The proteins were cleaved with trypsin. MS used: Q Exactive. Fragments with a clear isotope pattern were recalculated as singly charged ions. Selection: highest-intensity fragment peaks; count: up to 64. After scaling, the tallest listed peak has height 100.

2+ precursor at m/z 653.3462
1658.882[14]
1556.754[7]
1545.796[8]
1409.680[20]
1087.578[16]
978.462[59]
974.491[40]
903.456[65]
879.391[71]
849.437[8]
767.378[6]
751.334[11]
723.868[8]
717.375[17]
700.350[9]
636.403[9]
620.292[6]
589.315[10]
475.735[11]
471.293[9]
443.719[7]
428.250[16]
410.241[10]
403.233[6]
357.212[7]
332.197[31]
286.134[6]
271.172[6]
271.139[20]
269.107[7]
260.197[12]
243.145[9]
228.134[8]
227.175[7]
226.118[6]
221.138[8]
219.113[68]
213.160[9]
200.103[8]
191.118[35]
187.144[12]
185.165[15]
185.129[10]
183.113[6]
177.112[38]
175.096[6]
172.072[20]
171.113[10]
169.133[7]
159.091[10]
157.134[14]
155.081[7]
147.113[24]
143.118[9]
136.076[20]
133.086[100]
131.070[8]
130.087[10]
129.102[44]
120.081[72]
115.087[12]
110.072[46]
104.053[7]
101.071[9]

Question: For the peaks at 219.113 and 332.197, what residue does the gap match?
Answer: Between the peaks lies a gap of 113.084, matching leucine or isoleucine (L/I), for which the residue mass is 113.084.

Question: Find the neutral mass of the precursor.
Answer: 1304.678 Da. Working: subtract the proton mass 1.00728 from the m/z, then multiply by 2.

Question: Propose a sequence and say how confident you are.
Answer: FALAWQDDVIK (0.99)

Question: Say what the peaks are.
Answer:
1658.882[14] [unknown]
1556.754[7] [unknown]
1545.796[8] [unknown]
1409.680[20] [unknown]
1087.578[16] [y_9]
978.462[59] [unknown]
974.491[40] [y_8]
903.456[65] [y_7]
879.391[71] [unknown]
849.437[8] [unknown]
767.378[6] [unknown]
751.334[11] [unknown]
723.868[8] [unknown]
717.375[17] [b_6]
700.350[9] [b_6-NH3]
636.403[9] [unknown]
620.292[6] [unknown]
589.315[10] [b_5]
475.735[11] [unknown]
471.293[9] [unknown]
443.719[7] [y_7-NH3++]
428.250[16] [unknown]
410.241[10] [unknown]
403.233[6] [b_4]
357.212[7] [unknown]
332.197[31] [b_3]
286.134[6] [unknown]
271.172[6] [unknown]
271.139[20] [unknown]
269.107[7] [unknown]
260.197[12] [y_2]
243.145[9] [unknown]
228.134[8] [unknown]
227.175[7] [unknown]
226.118[6] [unknown]
221.138[8] [unknown]
219.113[68] [b_2]
213.160[9] [unknown]
200.103[8] [unknown]
191.118[35] [a_2]
187.144[12] [unknown]
185.165[15] [unknown]
185.129[10] [unknown]
183.113[6] [unknown]
177.112[38] [unknown]
175.096[6] [unknown]
172.072[20] [unknown]
171.113[10] [unknown]
169.133[7] [unknown]
159.091[10] [imm. W]
157.134[14] [unknown]
155.081[7] [unknown]
147.113[24] [y_1]
143.118[9] [unknown]
136.076[20] [unknown]
133.086[100] [unknown]
131.070[8] [unknown]
130.087[10] [y_1-NH3]
129.102[44] [y_1-H2O]
120.081[72] [imm. F]
115.087[12] [unknown]
110.072[46] [unknown]
104.053[7] [unknown]
101.071[9] [imm. Q]